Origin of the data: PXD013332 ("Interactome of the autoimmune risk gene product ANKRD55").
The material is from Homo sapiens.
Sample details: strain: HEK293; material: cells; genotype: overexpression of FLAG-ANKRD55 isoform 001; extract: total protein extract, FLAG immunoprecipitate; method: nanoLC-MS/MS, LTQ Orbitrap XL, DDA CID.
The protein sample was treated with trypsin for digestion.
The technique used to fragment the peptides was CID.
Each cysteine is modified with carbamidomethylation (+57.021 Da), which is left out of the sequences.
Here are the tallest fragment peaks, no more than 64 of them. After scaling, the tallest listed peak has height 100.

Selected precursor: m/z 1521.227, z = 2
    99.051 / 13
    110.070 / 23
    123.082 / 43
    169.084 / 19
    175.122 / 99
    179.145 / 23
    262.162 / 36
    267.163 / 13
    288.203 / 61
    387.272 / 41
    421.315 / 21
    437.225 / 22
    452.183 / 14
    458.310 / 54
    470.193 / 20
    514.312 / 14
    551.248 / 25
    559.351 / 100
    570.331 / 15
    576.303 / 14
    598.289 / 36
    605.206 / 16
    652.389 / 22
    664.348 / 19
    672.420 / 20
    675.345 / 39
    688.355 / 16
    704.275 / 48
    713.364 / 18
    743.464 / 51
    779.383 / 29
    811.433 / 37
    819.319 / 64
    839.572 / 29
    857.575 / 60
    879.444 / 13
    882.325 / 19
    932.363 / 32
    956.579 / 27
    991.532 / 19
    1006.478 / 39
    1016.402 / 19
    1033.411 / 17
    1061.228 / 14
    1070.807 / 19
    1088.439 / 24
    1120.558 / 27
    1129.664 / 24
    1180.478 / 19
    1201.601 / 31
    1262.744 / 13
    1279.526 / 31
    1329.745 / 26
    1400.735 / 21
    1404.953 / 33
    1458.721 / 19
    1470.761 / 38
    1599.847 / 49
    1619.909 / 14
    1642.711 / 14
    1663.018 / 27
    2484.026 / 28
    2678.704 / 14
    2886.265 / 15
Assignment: GDSSEEVDLTM[Oxidation]VYQAASNGDVNALTAVIR (confidence 0.90)
Mods: oxidation on M11
Molecular formula: C126H205N35O50S
Monoisotopic mass: 3040.4295 Da
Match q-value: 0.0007
Observed mass: 3040.439 Da
Stretches of unproven order: G1-E6, D8-M11, Q14-A15, A16-D20, V21-N22, A23-L24
Peak annotations:
    99.051 / 13 unassigned
    110.070 / 23 unassigned
    123.082 / 43 unassigned
    169.084 / 19 unassigned
    175.122 / 99 y_1
    179.145 / 23 unassigned
    262.162 / 36 unassigned
    267.163 / 13 unassigned
    288.203 / 61 y_2
    387.272 / 41 y_3
    421.315 / 21 unassigned
    437.225 / 22 unassigned
    452.183 / 14 unassigned
    458.310 / 54 y_4
    470.193 / 20 unassigned
    514.312 / 14 unassigned
    551.248 / 25 unassigned
    559.351 / 100 y_5
    570.331 / 15 unassigned
    576.303 / 14 unassigned
    598.289 / 36 unassigned
    605.206 / 16 b_6
    652.389 / 22 unassigned
    664.348 / 19 unassigned
    672.420 / 20 unassigned
    675.345 / 39 unassigned
    688.355 / 16 unassigned
    704.275 / 48 b_7
    713.364 / 18 unassigned
    743.464 / 51 y_7
    779.383 / 29 unassigned
    811.433 / 37 unassigned
    819.319 / 64 unassigned
    839.572 / 29 unassigned
    857.575 / 60 unassigned
    879.444 / 13 unassigned
    882.325 / 19 unassigned
    932.363 / 32 unassigned
    956.579 / 27 y_9
    991.532 / 19 unassigned
    1006.478 / 39 unassigned
    1016.402 / 19 unassigned
    1033.411 / 17 unassigned
    1061.228 / 14 unassigned
    1070.807 / 19 unassigned
    1088.439 / 24 unassigned
    1120.558 / 27 unassigned
    1129.664 / 24 unassigned
    1180.478 / 19 b_11
    1201.601 / 31 unassigned
    1262.744 / 13 unassigned
    1279.526 / 31 b_12
    1329.745 / 26 unassigned
    1400.735 / 21 y_14
    1404.953 / 33 unassigned
    1458.721 / 19 unassigned
    1470.761 / 38 unassigned
    1599.847 / 49 y_16
    1619.909 / 14 unassigned
    1642.711 / 14 unassigned
    1663.018 / 27 unassigned
    2484.026 / 28 unassigned
    2678.704 / 14 unassigned
    2886.265 / 15 unassigned